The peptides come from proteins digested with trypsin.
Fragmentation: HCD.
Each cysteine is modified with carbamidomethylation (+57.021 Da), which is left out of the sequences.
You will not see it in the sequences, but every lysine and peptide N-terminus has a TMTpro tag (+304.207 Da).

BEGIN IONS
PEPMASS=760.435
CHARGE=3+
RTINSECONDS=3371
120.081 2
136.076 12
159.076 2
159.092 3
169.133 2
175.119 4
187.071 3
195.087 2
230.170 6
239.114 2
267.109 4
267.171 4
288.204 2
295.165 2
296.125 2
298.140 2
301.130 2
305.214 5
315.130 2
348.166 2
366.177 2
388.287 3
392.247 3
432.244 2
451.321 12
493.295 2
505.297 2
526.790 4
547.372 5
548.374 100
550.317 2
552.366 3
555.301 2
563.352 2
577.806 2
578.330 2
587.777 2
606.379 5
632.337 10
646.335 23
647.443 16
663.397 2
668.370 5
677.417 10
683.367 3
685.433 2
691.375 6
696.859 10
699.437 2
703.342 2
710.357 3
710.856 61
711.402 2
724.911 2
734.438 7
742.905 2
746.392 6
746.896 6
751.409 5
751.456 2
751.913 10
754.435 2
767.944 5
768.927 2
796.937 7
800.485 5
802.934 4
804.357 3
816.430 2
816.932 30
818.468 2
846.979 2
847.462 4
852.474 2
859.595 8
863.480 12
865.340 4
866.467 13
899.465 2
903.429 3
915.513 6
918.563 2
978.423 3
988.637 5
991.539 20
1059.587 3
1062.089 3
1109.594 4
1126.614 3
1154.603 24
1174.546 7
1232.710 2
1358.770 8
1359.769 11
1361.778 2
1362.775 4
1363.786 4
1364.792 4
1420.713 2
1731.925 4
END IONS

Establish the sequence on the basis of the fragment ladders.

The precursor, m/z 760.435 with charge state 3+, has neutral mass 2278.283 Da.

With water plus a proton (19.018) as the starting point, the y ladder from the C-terminus reads:
y1 451.321: +432.303 = K(+304.21)
y2 548.374: +97.053 = P
y3 647.443: +99.069 = V
y5 859.595: +212.152 = a gap that could be L/I + V
y6 988.637: +129.042 = E
The gap from the last y ion to the whole peptide (MH+) is 1290.65, which corresponds to an unresolved gap

b ions read from the N-terminal end; the starting point is a proton (1.007):
b1 392.247: +391.240 = S with the terminal +304.21
b2 493.295: +101.048 = T
b3 606.379: +113.084 = L/I
b4 677.417: +71.038 = A
b5 734.438: +57.021 = G
b6 863.480: +129.042 = E
b7 991.539: +128.059 = Q
b8 1154.603: +163.064 = Y
b10 1420.713: +266.110 = a gap that could be E + H
b? 1731.925: +311.212 = an unresolved gap
The whole peptide (MH+ - H2O) lies 529.35 above the last b ion, matching a gap that could be K(+304.21) + P

From b 1154.603, y 988.637 and the neutral mass: 137.06 = H

From these steps alone: STLAGEQYHE{212.152}VPK. I and L are not distinguished.

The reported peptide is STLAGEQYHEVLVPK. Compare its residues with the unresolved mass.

The gap of 212.152 is VL, calculated 212.152.
Total: 2278.282 Da calculated, 2278.283 Da from the precursor.

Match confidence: 0.99
Fragment assignments:
* 136.076 = imm(Y)
* 159.076 = internal GE-CO
* 187.071 = internal GE
* 239.114 = internal HE-CO
* 267.109 = internal HE
* 301.130 = internal YH
* 305.214 = cleaved tag
* 315.130 = internal GEQ
* 348.166 = internal HEV-H2O
* 366.177 = internal HEV
* 392.247 = b_1
* 451.321 = y_1
* 493.295 = b_2
* 548.374 = y_2
* 563.352 = y_7²⁺
* 606.379 = b_3
* 646.335 = b_9²⁺
* 647.443 = y_3
* 677.417 = b_4
* 710.856 = b_10²⁺
* 734.438 = b_5
* 754.435 = precursor-H2O³⁺
* 816.932 = b_12²⁺
* 859.595 = y_5
* 863.480 = b_6
* 866.467 = b_13²⁺
* 988.637 = y_6
* 991.539 = b_7
* 1126.614 = a_8
* 1154.603 = b_8
* 1420.713 = b_10
* 1731.925 = b_13